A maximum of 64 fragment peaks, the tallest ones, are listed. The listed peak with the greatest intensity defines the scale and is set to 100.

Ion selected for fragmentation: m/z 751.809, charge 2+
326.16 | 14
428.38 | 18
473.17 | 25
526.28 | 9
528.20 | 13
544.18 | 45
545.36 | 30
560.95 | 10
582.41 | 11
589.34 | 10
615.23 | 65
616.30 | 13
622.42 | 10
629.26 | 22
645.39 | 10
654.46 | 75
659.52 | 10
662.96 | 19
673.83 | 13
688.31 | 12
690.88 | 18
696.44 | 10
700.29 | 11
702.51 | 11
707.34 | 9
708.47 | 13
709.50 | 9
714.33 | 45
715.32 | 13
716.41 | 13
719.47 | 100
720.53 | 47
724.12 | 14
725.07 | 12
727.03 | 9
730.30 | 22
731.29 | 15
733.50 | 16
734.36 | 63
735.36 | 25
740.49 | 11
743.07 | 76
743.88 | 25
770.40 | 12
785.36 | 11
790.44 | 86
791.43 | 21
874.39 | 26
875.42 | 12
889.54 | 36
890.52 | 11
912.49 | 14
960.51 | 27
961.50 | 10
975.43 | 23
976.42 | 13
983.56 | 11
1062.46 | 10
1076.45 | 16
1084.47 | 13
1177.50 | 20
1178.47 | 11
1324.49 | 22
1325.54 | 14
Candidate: RISDDDTATSDFC[Carbamidomethyl]
How sure: 99%
Calculated mass: 1501.5991 Da
Explained intensity: 22%
Cleavage: one end was not made by the enzyme
Residues whose order the peaks leave open: R1-T7
Peak annotations:
326.16 | 14 <y2>
428.38 | 18 <none>
473.17 | 25 <none>
526.28 | 9 <none>
528.20 | 13 <y4>
544.18 | 45 <none>
545.36 | 30 <none>
560.95 | 10 <none>
582.41 | 11 <none>
589.34 | 10 <none>
615.23 | 65 <none>
616.30 | 13 <none>
622.42 | 10 <none>
629.26 | 22 <y5>
645.39 | 10 <none>
654.46 | 75 <none>
659.52 | 10 <none>
662.96 | 19 <b12²⁺>
673.83 | 13 <none>
688.31 | 12 <none>
690.88 | 18 <none>
696.44 | 10 <none>
700.29 | 11 <y6>
702.51 | 11 <none>
707.34 | 9 <none>
708.47 | 13 <none>
709.50 | 9 <none>
714.33 | 45 <none>
715.32 | 13 <none>
716.41 | 13 <none>
719.47 | 100 <none>
720.53 | 47 <none>
724.12 | 14 <none>
725.07 | 12 <none>
727.03 | 9 <none>
730.30 | 22 <none>
731.29 | 15 <none>
733.50 | 16 <none>
734.36 | 63 <none>
735.36 | 25 <none>
740.49 | 11 <none>
743.07 | 76 <precursor-H2O²⁺>
743.88 | 25 <none>
770.40 | 12 <none>
785.36 | 11 <b7-H2O>
790.44 | 86 <none>
791.43 | 21 <none>
874.39 | 26 <b8>
875.42 | 12 <b8+i>
889.54 | 36 <none>
890.52 | 11 <none>
912.49 | 14 <none>
960.51 | 27 <none>
961.50 | 10 <none>
975.43 | 23 <b9>
976.42 | 13 <b9+i>
983.56 | 11 <none>
1062.46 | 10 <b10>
1076.45 | 16 <none>
1084.47 | 13 <none>
1177.50 | 20 <b11>
1178.47 | 11 <b11+i>
1324.49 | 22 <b12>
1325.54 | 14 <b12+i>

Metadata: Conditions of this sample: run type: standard; material: synthetic tryptic peptide pool. For these measurements the instrument was Orbitrap Fusion ETD and fragmentation was done by CID. The fragment scans are low resolution (about ±0.5 m/z). Source: synthetic peptides.